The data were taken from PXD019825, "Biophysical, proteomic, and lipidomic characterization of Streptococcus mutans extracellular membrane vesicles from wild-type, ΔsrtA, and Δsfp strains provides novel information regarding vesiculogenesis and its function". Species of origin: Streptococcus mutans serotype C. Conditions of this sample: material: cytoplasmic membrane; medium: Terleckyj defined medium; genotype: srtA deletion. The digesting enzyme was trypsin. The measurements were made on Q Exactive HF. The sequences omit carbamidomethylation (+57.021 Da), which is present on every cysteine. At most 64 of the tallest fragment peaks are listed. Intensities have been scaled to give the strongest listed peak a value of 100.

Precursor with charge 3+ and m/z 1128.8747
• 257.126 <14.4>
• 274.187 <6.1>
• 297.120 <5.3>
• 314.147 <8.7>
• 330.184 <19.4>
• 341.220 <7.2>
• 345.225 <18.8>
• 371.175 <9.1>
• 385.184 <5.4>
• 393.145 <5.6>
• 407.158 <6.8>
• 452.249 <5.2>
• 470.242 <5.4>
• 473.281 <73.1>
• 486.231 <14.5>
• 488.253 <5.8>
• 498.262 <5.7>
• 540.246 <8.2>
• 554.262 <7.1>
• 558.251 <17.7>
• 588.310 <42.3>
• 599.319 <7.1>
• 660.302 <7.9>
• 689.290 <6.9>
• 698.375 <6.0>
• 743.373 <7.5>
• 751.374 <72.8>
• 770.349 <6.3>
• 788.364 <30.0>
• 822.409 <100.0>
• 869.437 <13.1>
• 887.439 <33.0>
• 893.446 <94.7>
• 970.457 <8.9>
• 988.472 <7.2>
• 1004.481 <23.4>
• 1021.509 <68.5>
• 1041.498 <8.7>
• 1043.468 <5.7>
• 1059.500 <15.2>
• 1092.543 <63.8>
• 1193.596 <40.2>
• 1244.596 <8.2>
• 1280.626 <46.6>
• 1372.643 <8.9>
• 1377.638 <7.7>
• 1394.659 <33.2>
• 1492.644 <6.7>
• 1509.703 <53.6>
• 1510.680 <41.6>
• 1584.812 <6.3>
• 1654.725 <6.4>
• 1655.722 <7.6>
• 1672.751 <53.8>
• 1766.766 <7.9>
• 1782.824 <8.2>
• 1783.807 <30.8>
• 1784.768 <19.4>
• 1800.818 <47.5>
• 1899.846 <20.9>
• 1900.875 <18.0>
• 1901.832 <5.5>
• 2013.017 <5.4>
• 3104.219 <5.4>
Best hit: VMVSAGDQVTAGQQLVQYDNSTAQAAYDQAVR (secure, 99%)
Elemental formula: C142H226N42O52S
Calculated monoisotopic mass: 3383.6052 Da
Precursor mass error: -0.9 ppm
Intensity explained: 82%
Bond coverage: 24 of 31
From protein: Efflux RND transporter periplasmic adaptor subunit (IGS65_003825, A0AAX1K4G5)
Protein positions: 88-119
Taxon: Streptococcus mutans
Order not fixed by the main ion series: V1-V3, S4-A5, G6-D7, G12-Q13, L15-V16, V31-R32
Fragment annotation:
y2	274.187
y3	345.225
y4	473.281
y5	588.310
y6	751.374
y7	822.409
y8	893.446
y9	1021.509
y10	1092.543
y11	1193.596
y12	1280.626
y13	1394.659
y14	1509.703
y15	1672.751
y16	1800.818
b3	330.184
b5	488.253
b7	660.302
b8	788.364
b9	887.439
b10	988.472
b11	1059.500
b13	1244.596
b14	1372.643
b16	1584.812
y9-NH3	1004.481
y13-NH3	1377.638
y14-NH3	1492.644
y15-H2O	1654.725
y15-NH3	1655.722
y16-H2O	1782.824
y16-NH3	1783.807
b5-H2O	470.242
b8-H2O	770.349
b10-H2O	970.457
b11-H2O	1041.498
internal QQ	257.126
internal GQQ	314.147
internal QLV	341.220
internal AGQQ	385.184
internal QYD	407.158